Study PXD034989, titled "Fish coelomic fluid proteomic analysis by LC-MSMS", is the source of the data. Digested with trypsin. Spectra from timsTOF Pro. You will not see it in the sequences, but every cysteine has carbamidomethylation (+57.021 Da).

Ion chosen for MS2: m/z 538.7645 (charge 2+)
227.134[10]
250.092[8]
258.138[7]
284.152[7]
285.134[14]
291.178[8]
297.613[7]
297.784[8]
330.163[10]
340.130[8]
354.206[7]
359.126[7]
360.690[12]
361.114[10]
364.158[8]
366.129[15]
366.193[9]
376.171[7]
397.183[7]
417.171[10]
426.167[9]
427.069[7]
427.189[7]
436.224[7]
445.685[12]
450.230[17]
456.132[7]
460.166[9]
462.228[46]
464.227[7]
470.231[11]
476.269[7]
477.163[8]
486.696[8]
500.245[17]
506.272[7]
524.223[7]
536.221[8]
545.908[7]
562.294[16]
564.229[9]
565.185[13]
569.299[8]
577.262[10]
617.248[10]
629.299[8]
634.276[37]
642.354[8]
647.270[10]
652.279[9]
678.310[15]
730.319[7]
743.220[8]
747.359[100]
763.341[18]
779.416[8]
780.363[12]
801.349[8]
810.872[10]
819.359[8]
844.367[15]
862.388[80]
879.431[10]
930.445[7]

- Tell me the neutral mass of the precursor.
  Taking the proton mass 1.00728 off the m/z and then multiplying by 2 gives 1075.514 Da.

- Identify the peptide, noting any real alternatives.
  {"TIDLGDGETR": "99%"}

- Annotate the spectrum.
  330.163 (b3) | 462.228 (y4) | 577.262 (y5) | 617.248 (y6-17) | 634.276 (y6) | 730.319 (y7-17) | 747.359 (y7) | 801.349 (b8) | 844.367 (y8-18) | 862.388 (y8)